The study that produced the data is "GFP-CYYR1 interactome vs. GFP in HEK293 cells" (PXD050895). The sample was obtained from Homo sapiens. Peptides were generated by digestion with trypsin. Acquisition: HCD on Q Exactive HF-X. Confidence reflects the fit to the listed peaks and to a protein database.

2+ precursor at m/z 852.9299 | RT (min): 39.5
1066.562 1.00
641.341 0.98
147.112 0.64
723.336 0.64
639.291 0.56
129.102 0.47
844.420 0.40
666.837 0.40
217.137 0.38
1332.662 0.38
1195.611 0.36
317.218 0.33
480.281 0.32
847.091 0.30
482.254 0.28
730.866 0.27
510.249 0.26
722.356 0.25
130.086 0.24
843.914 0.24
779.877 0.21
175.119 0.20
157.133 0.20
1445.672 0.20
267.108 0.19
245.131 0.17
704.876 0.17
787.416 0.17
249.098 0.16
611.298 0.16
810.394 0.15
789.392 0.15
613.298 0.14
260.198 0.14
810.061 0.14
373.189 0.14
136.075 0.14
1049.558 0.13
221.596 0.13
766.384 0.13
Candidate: MLQHEPDRAFYGLK, firm, 99%
Modified residues: none | Elemental formula: C77H117N21O21S | Calculated monoisotopic mass: 1703.8454 Da | Precursor mass error: -0.1 ppm | Intensity explained: 77% | Backbone bonds with an ion: 9 of 13 | Protein: Protein pelota homolog (PELO, Q9BRX2) | Residues: 284-297 | Measured neutral mass: 1703.845 Da | Order not fixed by the main ion series: P6-F10
Marked peaks:
mz,ion
129.102,y1-18
130.086,y1-17
136.075,Imm-Y
147.112,y1
217.137,a2
245.131,b2
249.098,internal-HE-18
260.198,y2
267.108,internal-HE
317.218,y3
373.189,b3
480.281,y4
482.254,a4
510.249,b4
611.298,a5
613.298,b10^2
639.291,b5
666.837,y11^2
722.356,y12-17^2
723.336,b12^2
730.866,y12^2
779.877,b13^2
787.416,y13^2
843.914,prec-18^2
844.420,prec-17^2
1066.562,y9
1195.611,y10
1332.662,y11
1445.672,b12